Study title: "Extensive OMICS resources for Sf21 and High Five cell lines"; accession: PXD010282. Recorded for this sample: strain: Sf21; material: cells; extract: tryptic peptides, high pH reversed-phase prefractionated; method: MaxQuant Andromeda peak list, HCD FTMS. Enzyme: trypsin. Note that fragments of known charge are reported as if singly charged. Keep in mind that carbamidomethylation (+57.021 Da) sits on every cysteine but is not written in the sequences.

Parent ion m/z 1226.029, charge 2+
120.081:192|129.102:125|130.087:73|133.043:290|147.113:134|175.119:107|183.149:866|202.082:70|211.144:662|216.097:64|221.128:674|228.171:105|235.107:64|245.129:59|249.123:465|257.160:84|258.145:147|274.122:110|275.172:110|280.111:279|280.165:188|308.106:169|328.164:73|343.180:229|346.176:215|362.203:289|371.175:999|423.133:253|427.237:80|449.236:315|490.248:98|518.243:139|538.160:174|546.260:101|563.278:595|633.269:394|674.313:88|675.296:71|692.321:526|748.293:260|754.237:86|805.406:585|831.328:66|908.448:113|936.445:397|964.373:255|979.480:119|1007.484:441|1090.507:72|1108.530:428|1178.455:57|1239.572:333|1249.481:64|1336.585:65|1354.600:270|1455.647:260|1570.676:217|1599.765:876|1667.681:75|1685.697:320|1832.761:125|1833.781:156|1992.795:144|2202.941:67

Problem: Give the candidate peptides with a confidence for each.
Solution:
1. TFPLCFDDTDMTAMLENSSQK 99%

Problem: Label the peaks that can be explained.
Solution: 147.113 is y1 +K; 275.172 is y2 +Q; 362.203 is y3 +S; 449.236 is y4 +S; 563.278 is y5 +N; 692.321 is y6 +E; 805.406 is y7 +L; 936.445 is y8 +M; 1007.484 is y9 +A; 1108.530 is y10 +T; 1239.572 is y11 +M; 1354.600 is y12 +D; 1455.647 is y13 +T; 1570.676 is y14 +D; 1685.697 is y15 +D; 1832.761 is y16 +F; 1992.795 is y17 +C; 2202.941 is y19 +PL; 249.123 is b2 +TF; 346.176 is b3 +P; 129.102 is y1-H2O; 130.087 is y1-NH3; 257.160 is y2-H2O; 258.145 is y2-NH3; 674.313 is y6-H2O; 675.296 is y6-NH3; 1336.585 is y12-H2O; 1667.681 is y15-H2O; 328.164 is b3-H2O; 221.128 is a2; 183.149 is internal-PL-CO; 202.082 is internal-NS; 211.144 is internal-PL; 216.097 is internal-SQ; 245.129 is internal-FP; 274.122 is internal-LC; 280.111 is internal-CF-CO; 308.106 is internal-CF; 371.175 is internal-PLC; 423.133 is internal-CFD; 518.243 is internal-FPLC; 538.160 is internal-CFDD; 633.269 is internal-PLCFD; 748.293 is internal-PLCFDD; 120.081 is imm. F; 133.043 is imm. C(cam)